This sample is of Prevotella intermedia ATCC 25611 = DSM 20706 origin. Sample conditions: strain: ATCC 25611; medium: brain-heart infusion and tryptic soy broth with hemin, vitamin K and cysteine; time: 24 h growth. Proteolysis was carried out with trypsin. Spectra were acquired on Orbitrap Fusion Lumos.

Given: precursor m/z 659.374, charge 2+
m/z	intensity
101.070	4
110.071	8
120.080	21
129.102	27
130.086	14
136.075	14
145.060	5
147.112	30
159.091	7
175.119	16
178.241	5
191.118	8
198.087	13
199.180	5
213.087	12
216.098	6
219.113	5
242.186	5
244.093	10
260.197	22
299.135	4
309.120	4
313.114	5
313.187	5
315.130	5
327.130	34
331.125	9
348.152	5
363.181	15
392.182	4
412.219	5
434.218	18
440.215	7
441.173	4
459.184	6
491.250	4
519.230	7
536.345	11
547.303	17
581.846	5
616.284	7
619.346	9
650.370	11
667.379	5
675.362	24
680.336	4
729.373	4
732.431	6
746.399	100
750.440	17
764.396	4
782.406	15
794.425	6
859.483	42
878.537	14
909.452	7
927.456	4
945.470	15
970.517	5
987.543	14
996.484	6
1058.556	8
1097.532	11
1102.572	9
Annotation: 147.11 [y1], 260.20 [y2], 536.35 [y4], 750.44 [y6], 878.54 [y7], 581.85 [y10++], 213.09 [b2], 327.13 [b3], 440.22 [b4], 667.38 [b6], 782.41 [b7], 945.47 [b8], 1058.56 [b9], 129.10 [y1-H2O], 130.09 [y1-NH3], 242.19 [y2-H2O], 732.43 [y6-H2O], 309.12 [b3-H2O], 764.40 [b7-H2O], 927.46 [b8-H2O], 299.14 [a3], 412.22 [a4], 650.37 [p-H2O++], 392.18 [int. DYL], 491.25 [int. VDYL], 136.08 [immonium Y]
ID: (+26.02)-EGNLKVDYLLK
Confidence: 90%
Theoretical neutral mass: 1316.7340 Da | Explained intensity: 40% | Backbone bonds with an ion: 10 of 10